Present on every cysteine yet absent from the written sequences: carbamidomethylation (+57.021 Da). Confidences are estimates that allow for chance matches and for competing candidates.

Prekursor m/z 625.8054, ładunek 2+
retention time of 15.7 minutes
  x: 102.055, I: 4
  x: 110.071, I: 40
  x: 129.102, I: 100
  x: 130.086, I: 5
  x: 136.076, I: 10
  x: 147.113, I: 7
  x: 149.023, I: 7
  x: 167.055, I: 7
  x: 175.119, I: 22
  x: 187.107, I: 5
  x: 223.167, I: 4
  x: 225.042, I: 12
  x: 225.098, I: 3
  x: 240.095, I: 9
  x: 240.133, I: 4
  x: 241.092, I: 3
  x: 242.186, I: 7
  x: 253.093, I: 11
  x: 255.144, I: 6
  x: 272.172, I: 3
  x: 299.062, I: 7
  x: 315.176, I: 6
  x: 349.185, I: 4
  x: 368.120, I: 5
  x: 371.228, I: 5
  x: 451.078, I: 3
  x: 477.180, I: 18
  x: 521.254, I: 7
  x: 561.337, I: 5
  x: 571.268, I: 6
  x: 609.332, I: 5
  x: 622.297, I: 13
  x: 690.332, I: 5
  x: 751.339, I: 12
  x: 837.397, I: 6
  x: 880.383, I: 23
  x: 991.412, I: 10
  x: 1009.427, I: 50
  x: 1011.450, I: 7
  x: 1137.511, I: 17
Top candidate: LKEEETSCVR
Reliability: very strong
Modified residues: only the fixed ones; Molecular formula: C50H87N15O20S; Calculated monoisotopic mass: 1249.5973 Da; Precursor error: -0.8 ppm; Share of listed intensity explained: 35%; Cleavages seen: 7 of 9; Source protein: Transmembrane protein (A0A5K4F4A3); Position in protein: 32-41
Marked peaks:
| m/z | ion |
|---|---|
| 102.055 | E immonium |
| 175.119 | y1 |
| 242.186 | b2 |
| 371.228 | b3 |
| 521.254 | y4 |
| 622.297 | y5 |
| 751.339 | y6 |
| 880.383 | y7 |
| 991.412 | y8-18 |
| 1009.427 | y8 |
| 1137.511 | y9 |

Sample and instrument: The sample analysed here came from Schistosoma mansoni. Sample details: material: male head; time: adult, 45 days after mouse infection; sex: male. The proteins had been digested by trypsin.